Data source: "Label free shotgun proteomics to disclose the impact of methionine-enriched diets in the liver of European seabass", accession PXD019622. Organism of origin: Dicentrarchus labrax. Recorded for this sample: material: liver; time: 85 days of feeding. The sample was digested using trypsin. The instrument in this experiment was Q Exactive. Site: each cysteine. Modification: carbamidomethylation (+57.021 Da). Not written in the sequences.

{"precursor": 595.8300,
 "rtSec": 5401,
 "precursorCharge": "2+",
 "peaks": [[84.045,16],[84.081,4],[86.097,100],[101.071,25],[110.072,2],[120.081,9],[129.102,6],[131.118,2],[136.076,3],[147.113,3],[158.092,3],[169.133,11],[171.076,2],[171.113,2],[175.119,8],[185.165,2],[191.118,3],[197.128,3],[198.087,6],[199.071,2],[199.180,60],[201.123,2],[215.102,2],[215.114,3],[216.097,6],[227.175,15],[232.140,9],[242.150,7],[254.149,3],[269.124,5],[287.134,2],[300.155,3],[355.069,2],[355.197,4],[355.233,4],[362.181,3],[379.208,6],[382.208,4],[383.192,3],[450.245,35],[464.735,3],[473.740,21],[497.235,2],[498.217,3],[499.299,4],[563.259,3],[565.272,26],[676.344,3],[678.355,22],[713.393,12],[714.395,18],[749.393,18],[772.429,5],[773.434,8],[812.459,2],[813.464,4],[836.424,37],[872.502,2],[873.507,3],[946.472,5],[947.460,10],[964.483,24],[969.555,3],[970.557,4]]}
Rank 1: LIQSALDAFGR
Confidence: 99%
Modifications: none; Theoretical neutral mass: 1189.6455 Da; Explained intensity: 77%; Bond coverage: 9 of 10; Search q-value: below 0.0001; Species: Dicentrarchus labrax; Measured neutral mass: 1189.645 Da; Residues the ladder does not order: none
Peaks accounted for: 175.12 = y1, 232.14 = y2, 379.21 = y3, 450.25 = y4, 565.27 = y5, 678.36 = y6, 749.39 = y7, 836.42 = y8, 964.48 = y9, 227.18 = b2, 355.23 = b3, 158.09 = y1-NH3, 215.11 = y2-NH3, 362.18 = y3-NH3, 946.47 = y9-H2O, 947.46 = y9-NH3, 473.74 = y9-H2O^2, 199.18 = a2, 198.09 = int(QS-H2O), 216.10 = int(QS), 242.15 = int(IQ), 269.12 = int(QSA-H2O), 287.13 = int(QSA), 300.16 = int(ALD), 84.05 = immonium Q-NH3, 86.10 = immonium L/I, 101.07 = immonium Q, 120.08 = immonium F